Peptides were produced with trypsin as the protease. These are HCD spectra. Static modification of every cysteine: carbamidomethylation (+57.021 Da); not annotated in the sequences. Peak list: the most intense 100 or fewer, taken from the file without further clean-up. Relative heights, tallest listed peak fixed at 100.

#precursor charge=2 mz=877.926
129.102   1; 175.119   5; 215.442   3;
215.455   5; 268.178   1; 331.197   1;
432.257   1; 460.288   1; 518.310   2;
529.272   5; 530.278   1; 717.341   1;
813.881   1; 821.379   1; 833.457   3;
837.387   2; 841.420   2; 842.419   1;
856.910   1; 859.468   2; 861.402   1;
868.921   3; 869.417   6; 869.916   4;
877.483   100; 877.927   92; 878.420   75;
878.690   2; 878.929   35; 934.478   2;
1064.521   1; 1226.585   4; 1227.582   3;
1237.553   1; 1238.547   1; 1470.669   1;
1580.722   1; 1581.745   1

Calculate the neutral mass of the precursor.
1753.837 Da, the result of (m/z minus 1.00728) times 2.

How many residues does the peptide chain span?
Number of residues: 14.

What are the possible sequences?
KREDYESQSNPVFR, probability 99%

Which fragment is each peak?
y1 175.119 | b2-NH3 268.178 | y4 518.310 | b4 529.272 | b4 M+1 530.278 | b12 2+ 717.341 | y13 2+ 813.881 | b6 821.379 | precursor-H2O 2+ 868.921 | precursor-NH3 2+ 869.417 | precursor-NH3 2+ M+1 869.916 | precursor 2+ 877.927 | y8 934.478 | y10 1226.585 | y10 M+1 1227.582 | b10 1237.553 | b10 M+1 1238.547 | y12 1470.669 | b13 1580.722

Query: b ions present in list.
b4, b6, b10, b12 and b13.

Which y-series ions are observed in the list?
y1, y4, y8, y10, y12 and y13.